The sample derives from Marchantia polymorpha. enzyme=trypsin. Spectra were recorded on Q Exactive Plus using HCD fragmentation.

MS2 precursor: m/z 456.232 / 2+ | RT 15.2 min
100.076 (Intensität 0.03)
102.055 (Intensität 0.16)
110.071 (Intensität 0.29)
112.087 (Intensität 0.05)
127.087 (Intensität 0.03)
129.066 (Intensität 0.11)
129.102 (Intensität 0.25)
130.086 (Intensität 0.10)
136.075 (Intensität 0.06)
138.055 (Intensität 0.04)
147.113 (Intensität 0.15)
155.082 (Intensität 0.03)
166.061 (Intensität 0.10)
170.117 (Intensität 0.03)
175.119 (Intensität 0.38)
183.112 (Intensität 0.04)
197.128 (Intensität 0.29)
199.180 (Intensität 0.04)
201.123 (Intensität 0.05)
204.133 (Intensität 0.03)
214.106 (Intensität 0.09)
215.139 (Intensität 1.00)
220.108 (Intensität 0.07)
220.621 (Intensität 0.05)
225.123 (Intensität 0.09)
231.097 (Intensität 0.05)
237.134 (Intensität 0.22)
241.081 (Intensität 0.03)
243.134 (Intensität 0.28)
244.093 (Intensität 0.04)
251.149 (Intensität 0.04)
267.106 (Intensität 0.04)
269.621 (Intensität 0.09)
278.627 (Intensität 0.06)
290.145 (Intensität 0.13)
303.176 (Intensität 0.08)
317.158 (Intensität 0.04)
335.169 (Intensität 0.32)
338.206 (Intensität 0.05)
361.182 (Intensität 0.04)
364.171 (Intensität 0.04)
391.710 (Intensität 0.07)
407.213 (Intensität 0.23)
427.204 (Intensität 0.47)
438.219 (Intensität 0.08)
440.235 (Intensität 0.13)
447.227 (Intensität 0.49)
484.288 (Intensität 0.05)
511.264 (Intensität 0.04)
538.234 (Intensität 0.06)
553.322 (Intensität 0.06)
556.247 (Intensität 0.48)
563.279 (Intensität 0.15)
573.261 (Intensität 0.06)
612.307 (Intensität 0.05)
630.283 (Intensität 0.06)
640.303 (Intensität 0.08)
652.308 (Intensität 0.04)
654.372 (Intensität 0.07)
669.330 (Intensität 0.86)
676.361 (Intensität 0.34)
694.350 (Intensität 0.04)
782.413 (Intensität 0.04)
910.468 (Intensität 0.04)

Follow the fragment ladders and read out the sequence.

Precursor neutral mass is 910.449 Da (m/z 456.232, charge state 2+).

y series, reading in from the C-terminus, initial value water plus a proton (19.018):
y1 175.119: +156.101 = R
y2 290.145: +115.026 = D
y3 427.204: +137.059 = H
y4 556.247: +129.043 = E
y5 669.330: +113.083 = L/I
y6 782.413: +113.083 = L/I
The gap from the last y ion to the whole peptide (MH+) is 129.04, which corresponds to E

EILEHDR, calculated mass 910.451 Da, is the peptide that was matched. The ladders do not distinguish L from I.

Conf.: confident
Fragment matches:
| m/z | ion |
|---|---|
| 175.119 | y1 |
| 290.145 | y2 |
| 427.204 | y3 |
| 556.247 | y4 |
| 278.627 | y4^2 |
| 669.330 | y5 |
| 335.169 | y5^2 |
| 782.413 | y6 |
| 391.710 | y6^2 |
| 243.134 | b2 |
| 538.234 | y4-H2O |
| 269.621 | y4-H2O^2 |
| 652.308 | y5-NH3 |
| 225.123 | b2-H2O |
| 338.206 | b3-H2O |
| 102.055 | a1 |
| 215.139 | a2 |
| 447.227 | precursor-H2O^2 |
| 267.106 | internal EH |
| 110.071 | imm. H |
| 112.087 | imm. R-NH3 |